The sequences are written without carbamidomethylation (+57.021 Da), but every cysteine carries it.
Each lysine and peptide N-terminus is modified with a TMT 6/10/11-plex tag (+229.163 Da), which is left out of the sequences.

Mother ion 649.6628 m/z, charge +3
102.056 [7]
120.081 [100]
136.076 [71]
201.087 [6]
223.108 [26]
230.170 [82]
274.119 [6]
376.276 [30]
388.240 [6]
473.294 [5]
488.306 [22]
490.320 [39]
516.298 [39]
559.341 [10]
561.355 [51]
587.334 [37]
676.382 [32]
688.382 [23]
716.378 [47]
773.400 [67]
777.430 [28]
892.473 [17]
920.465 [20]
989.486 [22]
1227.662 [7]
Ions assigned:
376.276: y1 +K
490.320: y2 +N
561.355: y3 +A
676.382: y4 +D
777.430: y5 +T
388.240: b2 +TG
516.298: b3 +Q
587.334: b4 +A
716.378: b5 +E
773.400: b6 +G
920.465: b7 +F
473.294: y2-NH3
989.486: b8-H2O
488.306: a3
559.341: a4
688.382: a5
892.473: a7
201.087: AE internal
102.056: imm E
120.081: imm F
136.076: imm Y
230.170: tag ion
Rank 1: TGQAEGFSYTDANK
Conf.: confident
Mods: only the fixed ones | Chemical formula: C79[13C]8H133N19[15N]2O29 | Intensity explained: 95% | Protein: Cytochrome c (cyc, Q6IQM2) | Position in protein: 41-54 | Measured neutral mass: 1945.967 Da | Order not shown by the fragments: T1-G2, S8-Y9

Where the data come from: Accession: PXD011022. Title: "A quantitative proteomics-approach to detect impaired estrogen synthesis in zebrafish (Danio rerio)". The origin of the sample is Danio rerio. Digestion enzyme: trypsin. Instrument = Q Exactive.